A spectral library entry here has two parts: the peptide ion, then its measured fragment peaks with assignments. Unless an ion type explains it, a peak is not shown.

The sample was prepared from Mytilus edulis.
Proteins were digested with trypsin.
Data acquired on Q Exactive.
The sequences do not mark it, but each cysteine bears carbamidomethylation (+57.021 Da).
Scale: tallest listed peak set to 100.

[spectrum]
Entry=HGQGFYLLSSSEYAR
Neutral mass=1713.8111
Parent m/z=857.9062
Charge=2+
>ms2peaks
1577.751 100% y14
1392.667 96% y12
195.087 86% b2
1188.586 76% y10
136.075 72% immonium Y
120.080 58% immonium F
799.348 57% y7
1520.738 55% y13
912.442 52% y8
1025.517 52% y9
175.118 31% y1
712.325 26% y6
305.135 23% b3-H2O
780.379 18% y14-H2O++
803.386 17% b7
323.145 17% b3
409.218 15% y3
Reliability: 90%

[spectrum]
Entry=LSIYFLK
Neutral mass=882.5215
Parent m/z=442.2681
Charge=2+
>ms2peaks
86.097 100% immonium L/I
136.075 17% immonium Y
173.128 16% a2
120.080 15% immonium F
147.112 13% y1
770.438 12% y6
260.196 11% y2
407.265 11% y3
570.329 10% y4
129.102 9% y1-H2O
201.123 9% b2
364.184 8% internal SIY
84.081 7% immonium K-NH3
311.137 7% internal YF
130.086 7% y1-NH3
277.153 6% y4-NH3++
424.220 5% internal IYF
683.414 3% y5
283.143 3% internal YF-CO
183.113 2% b2-H2O
Reliability: 99%